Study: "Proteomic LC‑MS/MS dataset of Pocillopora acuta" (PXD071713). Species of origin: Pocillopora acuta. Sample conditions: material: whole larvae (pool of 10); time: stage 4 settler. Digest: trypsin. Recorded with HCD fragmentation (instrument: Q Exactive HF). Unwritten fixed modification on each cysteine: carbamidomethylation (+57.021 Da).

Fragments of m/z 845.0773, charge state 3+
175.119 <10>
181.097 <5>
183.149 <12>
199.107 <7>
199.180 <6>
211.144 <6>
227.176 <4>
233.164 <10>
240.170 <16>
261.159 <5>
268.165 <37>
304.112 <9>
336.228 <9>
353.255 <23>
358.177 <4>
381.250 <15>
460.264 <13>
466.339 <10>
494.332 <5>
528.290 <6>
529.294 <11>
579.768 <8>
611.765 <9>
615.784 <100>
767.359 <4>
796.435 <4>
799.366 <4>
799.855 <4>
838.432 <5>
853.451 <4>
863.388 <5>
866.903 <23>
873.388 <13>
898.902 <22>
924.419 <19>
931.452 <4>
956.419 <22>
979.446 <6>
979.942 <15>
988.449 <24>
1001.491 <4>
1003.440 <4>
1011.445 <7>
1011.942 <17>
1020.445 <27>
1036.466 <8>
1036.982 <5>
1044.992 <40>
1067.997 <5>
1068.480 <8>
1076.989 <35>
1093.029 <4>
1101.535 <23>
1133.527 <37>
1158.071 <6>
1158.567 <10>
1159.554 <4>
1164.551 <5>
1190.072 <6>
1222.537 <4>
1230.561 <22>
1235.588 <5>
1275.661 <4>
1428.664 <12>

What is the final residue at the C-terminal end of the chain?
Arginine, i.e. R.

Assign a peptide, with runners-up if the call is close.
GPILLQDAQFLDEM(ox)SHFDRER
Assignment confidence: 99%

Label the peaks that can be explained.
{"y1 +R": 175.119, "y3 +RE": 460.264, "y9": 1222.537, "y9(2+)": 611.765, "y12(2+) +FLD": 799.366, "y13(2+) +Q": 863.388, "y14(2+) +A": 898.902, "y15(2+) +D": 956.419, "y16(2+) +Q": 1020.445, "y17(2+) +L": 1076.989, "y18(2+) +L": 1133.527, "y19(2+) +I": 1190.072, "b3 +GPI": 268.165, "b4 +L": 381.250, "b5 +L": 494.332, "y9-64(2+)": 579.768, "y12-64(2+)": 767.359, "y14-64(2+)": 866.903, "y15-64(2+)": 924.419, "y16-64(2+)": 988.449, "y16-18(2+)": 1011.445, "y16-17(2+)": 1011.942, "y17-64(2+)": 1044.992, "y17-17(2+)": 1068.480, "y18-64(2+)": 1101.535, "y19-64(2+)": 1158.071, "a3": 240.170, "a4": 353.255, "a5": 466.339, "y19-64(2+) iso1": 1158.567}

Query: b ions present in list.
b3, b4 and b5.

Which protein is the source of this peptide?
Catalase (pdam_00001882, A0A3M6TQ00, Pocillopora damicornis), residues 68 to 88; it is shared, with other genes numbering 1.